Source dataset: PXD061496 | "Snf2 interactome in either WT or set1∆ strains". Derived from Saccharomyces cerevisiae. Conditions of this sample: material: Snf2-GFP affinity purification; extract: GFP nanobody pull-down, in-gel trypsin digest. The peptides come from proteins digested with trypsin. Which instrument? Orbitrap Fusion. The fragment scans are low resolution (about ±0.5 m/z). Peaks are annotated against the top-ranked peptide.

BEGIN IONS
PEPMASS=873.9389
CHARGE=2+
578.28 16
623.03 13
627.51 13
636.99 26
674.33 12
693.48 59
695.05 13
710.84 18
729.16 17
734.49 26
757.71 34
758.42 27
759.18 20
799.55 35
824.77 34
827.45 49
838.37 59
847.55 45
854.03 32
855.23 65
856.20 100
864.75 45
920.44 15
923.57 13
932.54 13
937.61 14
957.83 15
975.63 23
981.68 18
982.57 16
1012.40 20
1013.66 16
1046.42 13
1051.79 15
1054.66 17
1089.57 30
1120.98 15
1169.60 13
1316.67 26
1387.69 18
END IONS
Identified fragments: y7 (827.45) | y9 +NI (1054.66) | y10 +D (1169.60) | y11 +F (1316.67) | y12 +A (1387.69) | b5 (578.28) | b8 +DNI (920.44) | b11++ +NTH (636.99) | b6 or b12++ (693.48) | precursor-H2O++ (864.75)
Proposed peptides:
1. YPVAFDNINTHIETL (very strong)
Mods: none
Formula: C80H119N19O25
Share of listed intensity explained: 27%
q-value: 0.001